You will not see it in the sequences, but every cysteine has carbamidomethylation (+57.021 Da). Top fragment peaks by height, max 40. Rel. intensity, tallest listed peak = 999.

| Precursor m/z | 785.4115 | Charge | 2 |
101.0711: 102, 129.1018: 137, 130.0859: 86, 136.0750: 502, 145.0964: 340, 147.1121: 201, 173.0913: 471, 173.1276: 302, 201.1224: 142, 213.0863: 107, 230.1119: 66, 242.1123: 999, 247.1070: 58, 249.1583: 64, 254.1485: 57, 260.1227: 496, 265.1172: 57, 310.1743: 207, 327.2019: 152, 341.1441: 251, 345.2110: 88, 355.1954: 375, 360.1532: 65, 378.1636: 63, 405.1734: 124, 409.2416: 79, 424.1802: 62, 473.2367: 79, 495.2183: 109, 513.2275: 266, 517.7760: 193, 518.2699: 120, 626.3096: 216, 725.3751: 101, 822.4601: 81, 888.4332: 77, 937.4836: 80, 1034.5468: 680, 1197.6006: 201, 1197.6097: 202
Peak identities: 147.11 is y1 +K | 310.17 is y2 +Y | 409.24 is y3 +V | 822.46 is y7 | 1034.55 is y9 +PD | 517.78 is y9 2+ | 1197.61 is y10 +Y | 173.09 is b2 +TA | 260.12 is b3 +S | 129.10 is y1-H2O | 130.09 is y1-NH3 | 242.11 is b3-H2O | 355.20 is b4-H2O | 145.10 is a2 | 173.13 is int SI-CO | 201.12 is int SI | 213.09 is int PD | 230.11 is int QT | 341.14 is int PDQ | 513.23 is int PDQTA | 626.31 is int PDQTAI | 101.07 is imm. Q | 136.08 is imm. Y
Peptide call: TASIYPDQTAIVYK - high, 99%
Modified residues: none; Formula: C72H112N16O23; Calculated monoisotopic mass: 1568.8086 Da; Backbone bonds with an ion: 8 of 13; Residues whose order the peaks leave open: T1-A2, P6-D7, Q8-I11

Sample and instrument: Digestion enzyme: trypsin. The instrument was Q Exactive. Fragments with a clear isotope pattern were recalculated as singly charged ions.